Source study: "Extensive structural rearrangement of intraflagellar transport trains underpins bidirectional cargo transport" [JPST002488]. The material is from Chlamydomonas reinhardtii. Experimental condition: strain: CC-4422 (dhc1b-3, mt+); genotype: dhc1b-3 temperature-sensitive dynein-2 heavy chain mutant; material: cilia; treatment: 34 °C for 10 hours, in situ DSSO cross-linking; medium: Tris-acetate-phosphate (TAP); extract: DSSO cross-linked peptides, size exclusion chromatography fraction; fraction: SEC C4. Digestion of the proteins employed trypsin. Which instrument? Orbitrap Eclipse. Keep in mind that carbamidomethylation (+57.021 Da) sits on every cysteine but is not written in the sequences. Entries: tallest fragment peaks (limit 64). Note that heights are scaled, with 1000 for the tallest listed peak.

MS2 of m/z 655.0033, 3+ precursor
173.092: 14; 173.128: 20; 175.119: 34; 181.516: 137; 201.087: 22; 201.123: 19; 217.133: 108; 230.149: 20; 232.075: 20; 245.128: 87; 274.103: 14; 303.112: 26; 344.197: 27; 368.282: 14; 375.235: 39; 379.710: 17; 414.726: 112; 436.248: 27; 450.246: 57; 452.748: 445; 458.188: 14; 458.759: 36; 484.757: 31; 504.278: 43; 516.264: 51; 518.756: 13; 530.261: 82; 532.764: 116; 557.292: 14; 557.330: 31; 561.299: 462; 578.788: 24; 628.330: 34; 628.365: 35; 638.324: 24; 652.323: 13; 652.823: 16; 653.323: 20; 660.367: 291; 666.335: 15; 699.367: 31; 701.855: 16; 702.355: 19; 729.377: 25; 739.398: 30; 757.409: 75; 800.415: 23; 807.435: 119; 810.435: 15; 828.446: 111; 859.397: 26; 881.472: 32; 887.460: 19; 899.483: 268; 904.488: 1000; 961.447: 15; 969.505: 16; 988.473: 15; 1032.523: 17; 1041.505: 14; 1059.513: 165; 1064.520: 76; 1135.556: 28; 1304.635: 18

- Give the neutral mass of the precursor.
  Neutral mass: 1961.988 Da; formula: (m/z − 1.00728) × 3.

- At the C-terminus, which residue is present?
  Arginine, symbol R.

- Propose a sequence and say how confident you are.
  VTKLDAEAACPFVGESLR (secure)

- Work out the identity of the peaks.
  internal-AE-CO at 173.092 | a_2 at 173.128 | y_1 at 175.119 | internal-AE at 201.087 | b_2 at 201.123 | internal-PF-CO at 217.133 | internal-TK at 230.149 | internal-AC at 232.075 | internal-PF at 245.128 | internal-GES at 274.103 | internal-AAC at 303.112 | internal-PFV at 344.197 | y_3 at 375.235 | b_8²⁺ at 414.726 | b_9²⁺ at 450.246 | y_8²⁺ at 452.748 | y_4 at 504.278 | b_10²⁺ at 530.261 | y_9²⁺ at 532.764 | b_5 at 557.330 | y_5 at 561.299 | b_11²⁺ at 578.788 | b_6 at 628.365 | b_12²⁺ at 652.323 | b_12²⁺+i at 652.823 | b_12²⁺+2i at 653.323 | y_6 at 660.367 | b_13²⁺ at 701.855 | b_13²⁺+i at 702.355 | b_7-H2O at 739.398 | b_7 at 757.409 | y_7 at 807.435 | b_8-H2O at 810.435 | b_8 at 828.446 | b_9-H2O at 881.472 | y_8-NH3 at 887.460 | b_9 at 899.483 | y_8 at 904.488 | b_10-H2O at 1041.505 | b_10 at 1059.513 | y_9 at 1064.520 | y_10 at 1135.556

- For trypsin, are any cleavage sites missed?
  The sequence shows 1: after K3.

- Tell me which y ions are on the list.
  y1, y3, y4, y5, y6, y7, y8, y9 and y10.

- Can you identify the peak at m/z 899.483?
  m/z: 899.483 | Ion: b_9 | Description: the first 9 residues (VTKLDAEAA), charge 1+